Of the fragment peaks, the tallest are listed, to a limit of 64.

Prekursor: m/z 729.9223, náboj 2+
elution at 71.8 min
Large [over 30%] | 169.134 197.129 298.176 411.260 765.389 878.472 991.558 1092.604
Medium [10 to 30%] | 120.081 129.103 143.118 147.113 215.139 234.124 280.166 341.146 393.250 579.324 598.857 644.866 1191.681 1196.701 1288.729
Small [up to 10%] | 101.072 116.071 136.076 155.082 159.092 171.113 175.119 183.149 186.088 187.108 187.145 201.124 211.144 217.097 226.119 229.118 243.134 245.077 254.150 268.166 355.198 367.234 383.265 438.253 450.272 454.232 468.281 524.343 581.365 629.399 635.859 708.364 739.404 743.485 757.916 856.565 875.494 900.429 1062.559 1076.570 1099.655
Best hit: GIPVTLIGESVFAR
Conf.: confident, 99%
Runners-up: none
Modifications: none
Molecular formula: C67H111N17O19
Calculated mass: 1457.8242 Da
Mass error: +4.0 ppm
Backbone bonds with an ion: 9 of 13
Protein match: 6-phosphogluconate dehydrogenase, decarboxylating (LOC116298045, A0A6P8IBN0)
Measured neutral mass: 1457.830 Da
Termini: one end was not made by the enzyme
Order not fixed by the main ion series: G1-I2, S10-A13
Peak labels:
175.12: y1
579.32: y5
708.36: y6
765.39: y7
878.47: y8
991.56: y9
1092.60: y10
1191.68: y11
1288.73: y12
644.87: y12²⁺
171.11: b2
268.17: b3
367.23: b4
468.28: b5
581.37: b6
635.86: y12-H2O²⁺
450.27: b5-H2O
143.12: a2
169.13: internal PV-CO
183.15: internal IP-CO
187.11: internal SV
187.15: internal TL-CO
197.13: internal PV
201.12: internal VT
211.14: internal IP
215.14: internal TL
280.17: internal PVT-H2O
298.18: internal PVT
411.26: internal IPVT
524.34: internal PVTLI
120.08: immonium F

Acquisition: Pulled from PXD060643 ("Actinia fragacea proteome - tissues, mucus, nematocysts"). The sample material stems from Actinia fragacea. The sample: extract: SDT buffer protein extract, trypsin digest. Protease used: trypsin. Mass spectrometer Q Exactive HF, fragmentation HCD.